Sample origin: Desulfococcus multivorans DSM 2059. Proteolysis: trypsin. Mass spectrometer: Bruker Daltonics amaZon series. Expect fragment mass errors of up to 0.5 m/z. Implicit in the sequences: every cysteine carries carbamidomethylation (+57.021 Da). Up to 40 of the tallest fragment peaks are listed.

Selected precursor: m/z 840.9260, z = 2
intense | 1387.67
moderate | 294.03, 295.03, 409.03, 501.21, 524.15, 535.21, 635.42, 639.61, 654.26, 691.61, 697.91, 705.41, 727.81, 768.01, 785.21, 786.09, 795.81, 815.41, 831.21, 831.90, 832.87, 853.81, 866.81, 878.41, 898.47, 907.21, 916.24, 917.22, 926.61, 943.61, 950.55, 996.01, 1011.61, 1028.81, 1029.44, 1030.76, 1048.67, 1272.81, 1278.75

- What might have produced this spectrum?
  ASEDTEVALIKDDFK [secure]

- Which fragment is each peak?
  294.03 [y2] | 409.03 [y3] | 524.15 [y4] | 768.01 [b14 2+] | 785.21 [b8-H2O] | 786.09 [b8-H2O iso1] | 831.90 [parent-H2O 2+] | 878.41 [y7] | 898.47 [b9-H2O] | 916.24 [b9] | 1029.44 [b10] | 1048.67 [y9] | 1272.81 [b12] | 1278.75 [y11] | 1387.67 [b13]

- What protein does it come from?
  Large ribosomal subunit protein uL10 (rplJ, S7T5Z4), residues 61 to 75.

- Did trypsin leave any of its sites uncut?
  Cleavage did not occur after K11; the total is 1.